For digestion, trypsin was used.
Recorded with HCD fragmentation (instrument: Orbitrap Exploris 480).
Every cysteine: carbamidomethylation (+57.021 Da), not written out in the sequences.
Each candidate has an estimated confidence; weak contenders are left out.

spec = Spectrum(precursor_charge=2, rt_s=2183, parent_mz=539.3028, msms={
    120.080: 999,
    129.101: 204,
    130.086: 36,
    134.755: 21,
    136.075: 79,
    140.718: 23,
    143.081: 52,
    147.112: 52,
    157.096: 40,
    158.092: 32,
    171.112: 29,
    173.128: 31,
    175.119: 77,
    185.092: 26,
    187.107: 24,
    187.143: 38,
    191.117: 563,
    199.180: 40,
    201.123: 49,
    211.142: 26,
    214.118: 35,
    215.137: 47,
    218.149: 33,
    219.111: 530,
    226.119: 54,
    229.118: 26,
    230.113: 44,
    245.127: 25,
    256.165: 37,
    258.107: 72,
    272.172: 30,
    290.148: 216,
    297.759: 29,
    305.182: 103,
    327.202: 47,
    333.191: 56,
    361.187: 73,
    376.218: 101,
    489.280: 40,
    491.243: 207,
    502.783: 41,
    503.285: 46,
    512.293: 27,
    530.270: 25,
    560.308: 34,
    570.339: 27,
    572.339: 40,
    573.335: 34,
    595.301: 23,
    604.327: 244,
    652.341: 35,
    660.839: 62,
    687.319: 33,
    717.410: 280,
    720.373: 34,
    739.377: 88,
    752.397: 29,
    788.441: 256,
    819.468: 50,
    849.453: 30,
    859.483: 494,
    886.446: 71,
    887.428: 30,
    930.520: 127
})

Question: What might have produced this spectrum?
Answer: FAAALIDASAK - near certain, 99%

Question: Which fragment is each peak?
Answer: immonium F = 120.08, y1-H2O = 129.10, y1-NH3 = 130.09, internal AA = 143.08, y1 = 147.11, a2 = 191.12, y2-NH3 = 201.12, internal AAA = 214.12, y2 = 218.15, b2 = 219.11, internal ID = 229.12, internal ASA = 230.11, internal AAL = 256.17, b3 = 290.15, y3 = 305.18, internal AAAL = 327.20, a4 = 333.19, b4 = 361.19, y4 = 376.22, y5 = 491.24, y6 = 604.33, y7 = 717.41, y8 = 788.44, y9 = 859.48, y10 = 930.52

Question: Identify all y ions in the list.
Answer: y1, y2, y3, y4, y5, y6, y7, y8, y9 and y10.

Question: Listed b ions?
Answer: b2, b3 and b4.

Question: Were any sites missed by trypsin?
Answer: Count: 0.